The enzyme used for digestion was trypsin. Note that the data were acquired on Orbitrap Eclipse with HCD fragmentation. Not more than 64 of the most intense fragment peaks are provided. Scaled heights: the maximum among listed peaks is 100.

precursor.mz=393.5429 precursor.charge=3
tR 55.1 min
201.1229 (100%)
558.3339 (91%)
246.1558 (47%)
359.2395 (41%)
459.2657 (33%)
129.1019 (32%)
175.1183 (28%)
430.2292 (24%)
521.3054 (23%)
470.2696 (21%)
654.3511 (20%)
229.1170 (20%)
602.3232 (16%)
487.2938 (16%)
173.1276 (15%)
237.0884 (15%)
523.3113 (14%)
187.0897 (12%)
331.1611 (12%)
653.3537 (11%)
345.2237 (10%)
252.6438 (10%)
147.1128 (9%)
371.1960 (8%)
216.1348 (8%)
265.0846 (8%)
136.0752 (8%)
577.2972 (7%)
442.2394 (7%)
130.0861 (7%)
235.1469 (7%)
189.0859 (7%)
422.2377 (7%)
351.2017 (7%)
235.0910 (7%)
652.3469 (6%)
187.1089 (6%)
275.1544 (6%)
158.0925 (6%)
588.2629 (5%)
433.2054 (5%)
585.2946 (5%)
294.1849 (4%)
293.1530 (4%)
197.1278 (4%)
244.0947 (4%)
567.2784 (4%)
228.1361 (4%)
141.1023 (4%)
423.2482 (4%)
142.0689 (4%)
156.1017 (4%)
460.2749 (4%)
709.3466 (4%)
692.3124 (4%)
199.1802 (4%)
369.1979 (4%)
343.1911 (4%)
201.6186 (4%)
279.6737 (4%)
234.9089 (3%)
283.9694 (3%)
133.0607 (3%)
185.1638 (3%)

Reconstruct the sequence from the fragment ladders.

Since the precursor at m/z 393.5429 has charge 3+, its neutral mass is 1177.607 Da.

y ions in order from the C-terminus, measured from water plus a proton (19.018):
y1 175.1183: +156.1005 = R
y2 246.1558: +71.0375 = A
y3 359.2395: +113.0837 = L/I
y4 487.2938: +128.0543 = Q
y5 602.3232: +115.0294 = D
Final y -> MH+: 576.29 = a gap (residues unknown)

b ions, from the N-terminus, starting at a proton (1.007):
b2 216.1348: +215.1275 = a gap that could be K + S
b3 331.1611: +115.0263 = D
b4 430.2292: +99.0681 = V
b5 577.2972: +147.0680 = F

Reading, N- to C-terminus: <215.1275>DVFDQLAR (unresolved stretches are given as masses). Leu and Ile weigh the same, so both are written L.

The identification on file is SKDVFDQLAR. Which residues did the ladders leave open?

The gap of 215.1275 is SK, calculated 215.127.
Total: 1177.609 Da calculated, 1177.607 Da from the precursor.

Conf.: 0.99
Assignments:
m/z 158.0925: y1-NH3
m/z 175.1183: y1
m/z 216.1348: b2
m/z 246.1558: y2
m/z 293.1530: y5-NH3(2+)
m/z 331.1611: b3
m/z 359.2395: y3
m/z 430.2292: b4
m/z 470.2696: y4-NH3
m/z 487.2938: y4
m/z 577.2972: b5
m/z 585.2946: y5-NH3
m/z 602.3232: y5
Looks chimeric with: MMVAGFK, 2+, precursor 392.20. Ions: y1 147.1128, y3 351.2017, y4 422.2377, y5 521.3054, y6 652.3469